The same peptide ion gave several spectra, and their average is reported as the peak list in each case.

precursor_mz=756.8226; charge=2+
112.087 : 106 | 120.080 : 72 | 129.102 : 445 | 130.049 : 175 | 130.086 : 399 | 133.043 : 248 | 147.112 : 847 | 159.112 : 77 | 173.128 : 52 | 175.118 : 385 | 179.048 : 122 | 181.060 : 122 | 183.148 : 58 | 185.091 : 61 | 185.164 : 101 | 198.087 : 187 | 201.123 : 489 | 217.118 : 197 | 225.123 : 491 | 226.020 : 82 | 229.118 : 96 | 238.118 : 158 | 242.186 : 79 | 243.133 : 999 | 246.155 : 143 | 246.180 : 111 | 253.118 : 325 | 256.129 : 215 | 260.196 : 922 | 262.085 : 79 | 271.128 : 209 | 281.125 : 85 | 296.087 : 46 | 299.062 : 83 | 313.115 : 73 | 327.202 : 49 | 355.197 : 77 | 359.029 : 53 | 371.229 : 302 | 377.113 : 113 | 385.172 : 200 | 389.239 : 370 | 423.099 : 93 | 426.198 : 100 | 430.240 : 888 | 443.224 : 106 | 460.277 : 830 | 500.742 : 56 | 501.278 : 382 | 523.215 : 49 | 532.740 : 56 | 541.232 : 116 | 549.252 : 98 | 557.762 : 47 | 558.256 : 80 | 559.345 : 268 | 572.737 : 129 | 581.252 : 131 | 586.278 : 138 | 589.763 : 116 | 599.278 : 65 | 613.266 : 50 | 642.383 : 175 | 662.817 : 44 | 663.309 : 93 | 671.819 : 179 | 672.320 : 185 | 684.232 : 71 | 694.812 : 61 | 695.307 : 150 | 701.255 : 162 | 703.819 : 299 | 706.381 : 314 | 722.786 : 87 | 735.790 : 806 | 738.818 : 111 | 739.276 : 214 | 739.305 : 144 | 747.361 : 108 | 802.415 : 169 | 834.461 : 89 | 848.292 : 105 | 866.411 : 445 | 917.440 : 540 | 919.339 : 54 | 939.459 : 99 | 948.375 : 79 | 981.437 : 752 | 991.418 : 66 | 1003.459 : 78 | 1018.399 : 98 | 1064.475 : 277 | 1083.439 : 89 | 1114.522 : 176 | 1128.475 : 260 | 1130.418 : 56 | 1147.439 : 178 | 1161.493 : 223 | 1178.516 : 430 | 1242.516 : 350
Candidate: [Acetyl]-DLNM[Oxidation]DC[Carbamidomethyl]M[Oxidation]VAEIK 0.99
Modified residues: acetylation on the N-terminus, oxidation on M4, carbamidomethylation on C6 and oxidation on M7
Calculated monoisotopic mass: 1511.6306 Da
Matched intensity: 50%
Backbone bonds with an ion: 10 of 11
Order taken from the database: D1-L2
Peak identities: y1-H2O+ 129.102 | a1+ 130.049 | y1-NH3+ 130.086 | Imm-C(cam) 133.043 | y1+ 147.112 | y2-H2O+ 242.186 | a2+ 243.133 | b2-H2O+ 253.118 | y2+ 260.196 | b2+ 271.128 | y3-H2O+ 371.229 | NM[Oxidation]D internal 377.113 | b3+ 385.172 | y3+ 389.239 | M[Oxidation]DC[Carbamidomethyl] internal 423.099 | y4+ 460.277 | y5+ 559.345 | y6-CH4SO+ 642.383 | y6+ 706.381 | y7-CH4SO+ 802.415 | y7+ 866.411 | y8-CH4SO+ 917.440 | y8+ 981.437 | y9-CH4SO+ 1064.475 | y9+ 1128.475 | y10-CH4SO+ 1178.516 | y10+ 1242.516

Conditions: Sample from Homo sapiens. Dissociation method: HCD.